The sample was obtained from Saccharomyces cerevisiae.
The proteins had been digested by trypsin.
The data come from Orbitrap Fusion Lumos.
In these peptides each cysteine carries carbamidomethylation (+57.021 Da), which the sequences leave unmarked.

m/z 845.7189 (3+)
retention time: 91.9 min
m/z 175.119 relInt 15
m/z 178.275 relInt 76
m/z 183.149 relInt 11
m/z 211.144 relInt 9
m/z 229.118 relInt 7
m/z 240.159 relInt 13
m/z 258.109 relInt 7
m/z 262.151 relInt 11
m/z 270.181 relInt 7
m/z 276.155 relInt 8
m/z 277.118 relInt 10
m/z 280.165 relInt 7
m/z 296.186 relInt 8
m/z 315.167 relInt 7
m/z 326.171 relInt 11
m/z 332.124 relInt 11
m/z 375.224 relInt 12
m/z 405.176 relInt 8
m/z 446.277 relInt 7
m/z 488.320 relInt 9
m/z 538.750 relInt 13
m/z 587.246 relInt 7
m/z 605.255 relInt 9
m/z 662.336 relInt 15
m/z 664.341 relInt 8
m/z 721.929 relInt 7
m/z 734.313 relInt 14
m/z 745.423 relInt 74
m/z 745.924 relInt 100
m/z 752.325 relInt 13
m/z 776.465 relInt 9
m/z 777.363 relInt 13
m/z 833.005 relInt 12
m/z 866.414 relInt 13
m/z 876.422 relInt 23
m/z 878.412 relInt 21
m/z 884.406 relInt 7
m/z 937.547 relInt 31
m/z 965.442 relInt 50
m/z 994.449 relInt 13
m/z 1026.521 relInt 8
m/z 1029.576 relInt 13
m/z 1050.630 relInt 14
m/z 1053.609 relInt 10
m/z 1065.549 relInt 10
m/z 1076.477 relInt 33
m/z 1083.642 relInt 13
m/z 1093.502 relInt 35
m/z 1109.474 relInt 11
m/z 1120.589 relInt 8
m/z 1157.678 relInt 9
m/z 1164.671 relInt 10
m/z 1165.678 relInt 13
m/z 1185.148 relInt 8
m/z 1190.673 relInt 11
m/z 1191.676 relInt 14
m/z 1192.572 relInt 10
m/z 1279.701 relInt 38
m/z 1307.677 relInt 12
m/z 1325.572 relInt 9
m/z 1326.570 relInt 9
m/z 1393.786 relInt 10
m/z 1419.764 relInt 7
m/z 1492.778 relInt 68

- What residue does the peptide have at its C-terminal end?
  That is lysine (K).

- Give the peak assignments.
  276.155  y2
315.167  int SVQ
375.224  y3
405.176  int FEQ
587.246  b5-H2O
605.255  b5
662.336  y6
734.313  b6-H2O
752.325  b6
777.363  y7
878.412  y8
965.442  y9
994.449  b8
1076.477  y10-NH3
1093.502  y10
1109.474  b9
1192.572  y11
1325.572  b11-H2O
1326.570  b11-H2O isotope

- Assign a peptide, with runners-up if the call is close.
  EAFEQFLEDFSVQSTDTGEVEK
Confidence: firm

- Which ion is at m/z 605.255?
  m/z 605.255: b5, the first 5 residues (EAFEQ), charge 1+.

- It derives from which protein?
  DNA replication licensing factor MCM6 (MCM6, P53091), residues 113 to 134.

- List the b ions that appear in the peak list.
  b5, b6, b8 and b9.